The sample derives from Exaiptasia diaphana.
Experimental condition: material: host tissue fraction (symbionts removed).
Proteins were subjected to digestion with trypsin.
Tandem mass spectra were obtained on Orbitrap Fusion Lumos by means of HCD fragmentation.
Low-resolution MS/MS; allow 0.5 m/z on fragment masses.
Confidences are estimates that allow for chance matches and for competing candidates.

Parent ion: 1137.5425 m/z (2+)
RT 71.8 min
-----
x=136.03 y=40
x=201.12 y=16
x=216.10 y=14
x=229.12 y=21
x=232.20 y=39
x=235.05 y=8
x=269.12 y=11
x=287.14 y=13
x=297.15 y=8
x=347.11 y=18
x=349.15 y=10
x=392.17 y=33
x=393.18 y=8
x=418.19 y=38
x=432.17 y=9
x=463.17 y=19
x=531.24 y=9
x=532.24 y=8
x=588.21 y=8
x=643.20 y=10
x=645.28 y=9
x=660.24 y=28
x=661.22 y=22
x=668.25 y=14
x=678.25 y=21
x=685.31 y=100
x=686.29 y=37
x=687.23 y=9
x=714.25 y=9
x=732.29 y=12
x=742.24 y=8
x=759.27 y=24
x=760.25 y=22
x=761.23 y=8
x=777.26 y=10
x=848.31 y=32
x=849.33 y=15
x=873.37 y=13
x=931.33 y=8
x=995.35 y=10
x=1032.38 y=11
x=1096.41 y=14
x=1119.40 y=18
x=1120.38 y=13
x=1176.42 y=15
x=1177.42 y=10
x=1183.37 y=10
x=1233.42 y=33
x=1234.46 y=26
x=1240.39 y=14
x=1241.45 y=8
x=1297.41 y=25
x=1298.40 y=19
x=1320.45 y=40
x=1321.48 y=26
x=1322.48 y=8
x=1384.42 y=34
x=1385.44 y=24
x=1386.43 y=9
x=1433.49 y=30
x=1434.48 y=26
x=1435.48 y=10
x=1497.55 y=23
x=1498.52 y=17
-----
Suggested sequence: DLYANTVLSGGSTM[Oxidation]YPGIAD[Carbamidomethyl]R
Confidence: 0.45
Next best: other (0.55)
Precursor neutral mass: 2273.070 Da
Assigned peaks: y6 685.31, imm(Y) 136.03, y3 418.19, y6 M+1 686.29, y13 1384.42, b3 392.17, y7 848.31, b6-H2O 660.24, y12 1297.41, y13 M+1 1385.44, b7-H2O 759.27, y14 1497.55, b6 678.25, b2 229.12, y12 M+1 1298.40, b4 463.17, y2 347.11, y14 M+1 1498.52, a2 201.12, y7 M+1 849.33, y6-NH3 668.25, y9 1096.41, y11 1240.39, b8-NH3 873.37, b7 777.26, y8 995.35, y10 1183.37, y4 531.24, y5 588.21, y11 M+1 1241.45, b3 M+1 393.18